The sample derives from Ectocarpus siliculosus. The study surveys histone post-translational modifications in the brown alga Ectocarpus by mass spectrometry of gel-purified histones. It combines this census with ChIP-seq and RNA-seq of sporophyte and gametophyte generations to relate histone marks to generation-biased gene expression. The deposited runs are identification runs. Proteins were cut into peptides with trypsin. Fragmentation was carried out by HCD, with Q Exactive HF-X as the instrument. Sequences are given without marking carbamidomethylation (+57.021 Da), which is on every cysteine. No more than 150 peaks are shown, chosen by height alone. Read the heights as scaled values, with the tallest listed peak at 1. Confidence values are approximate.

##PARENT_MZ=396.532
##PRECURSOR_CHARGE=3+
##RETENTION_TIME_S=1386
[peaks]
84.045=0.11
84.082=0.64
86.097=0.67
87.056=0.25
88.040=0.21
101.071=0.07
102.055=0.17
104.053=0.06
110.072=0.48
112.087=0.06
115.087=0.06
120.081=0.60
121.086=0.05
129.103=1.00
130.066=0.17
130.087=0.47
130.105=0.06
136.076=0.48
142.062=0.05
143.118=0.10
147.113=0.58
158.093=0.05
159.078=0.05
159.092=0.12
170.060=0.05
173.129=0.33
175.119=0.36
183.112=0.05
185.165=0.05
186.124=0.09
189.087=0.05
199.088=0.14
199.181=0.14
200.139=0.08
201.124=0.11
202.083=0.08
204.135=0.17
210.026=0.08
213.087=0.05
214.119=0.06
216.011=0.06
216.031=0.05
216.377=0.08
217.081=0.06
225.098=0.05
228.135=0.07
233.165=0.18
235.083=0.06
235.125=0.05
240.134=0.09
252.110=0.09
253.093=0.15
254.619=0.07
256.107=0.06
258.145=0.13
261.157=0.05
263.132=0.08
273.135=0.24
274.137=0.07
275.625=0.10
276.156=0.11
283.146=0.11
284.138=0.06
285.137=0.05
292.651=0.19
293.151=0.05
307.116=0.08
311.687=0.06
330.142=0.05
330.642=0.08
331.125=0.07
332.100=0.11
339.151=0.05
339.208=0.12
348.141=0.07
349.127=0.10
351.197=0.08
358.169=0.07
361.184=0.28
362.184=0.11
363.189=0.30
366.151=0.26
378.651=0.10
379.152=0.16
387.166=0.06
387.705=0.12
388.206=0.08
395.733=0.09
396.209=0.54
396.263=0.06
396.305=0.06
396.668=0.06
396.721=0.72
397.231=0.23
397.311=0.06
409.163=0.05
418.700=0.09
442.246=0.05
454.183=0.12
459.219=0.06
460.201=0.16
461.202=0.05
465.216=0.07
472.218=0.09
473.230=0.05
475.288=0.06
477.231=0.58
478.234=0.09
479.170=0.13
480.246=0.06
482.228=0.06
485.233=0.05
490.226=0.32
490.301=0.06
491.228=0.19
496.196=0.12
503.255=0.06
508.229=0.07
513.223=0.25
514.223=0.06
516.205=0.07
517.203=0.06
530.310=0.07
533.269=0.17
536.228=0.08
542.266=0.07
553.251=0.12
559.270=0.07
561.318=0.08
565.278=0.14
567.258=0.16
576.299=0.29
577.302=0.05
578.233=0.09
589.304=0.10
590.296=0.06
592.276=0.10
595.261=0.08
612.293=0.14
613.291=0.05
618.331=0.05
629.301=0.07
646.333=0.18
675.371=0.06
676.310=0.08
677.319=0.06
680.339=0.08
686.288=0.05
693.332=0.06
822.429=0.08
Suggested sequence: NNHFVVNSEK (99%)
Molecular formula: C51H78N16O17 | Calculated monoisotopic mass: 1186.5731 Da | Matched intensity: 38% | Cleavages seen: 8 of 9 | Protein match: mRNA binding protein (Esi_0007_0148, D8LRS9) | Residues whose order the peaks leave open: none
Assigned peaks: 84.05 = Imm-E-H2O, 84.08 = Imm-K-NH3, 87.06 = a1, 102.06 = Imm-E, 110.07 = Imm-H, 120.08 = Imm-F, 121.09 = Imm-F iso1, 129.10 = y1-H2O, 130.07 = y2-NH3^2, 130.09 = y1-NH3, 130.11 = y1-H2O iso1, 147.11 = y1, 258.15 = y2-H2O, 276.16 = y2, 331.13 = internal NSE, 348.14 = b3-H2O, 349.13 = b3-NH3, 363.19 = y3, 366.15 = b3, 459.22 = y4-H2O, 460.20 = y4-NH3, 461.20 = y4-NH3 iso1, 477.23 = y4, 478.23 = y4 iso1, 480.25 = y8^2, 496.20 = b4-NH3, 513.22 = b4, 514.22 = b4 iso1, 559.27 = y5-NH3, 576.30 = y5, 577.30 = y5 iso1, 595.26 = b5-NH3, 612.29 = b5, 613.29 = b5 iso1, 675.37 = y6, 822.43 = y7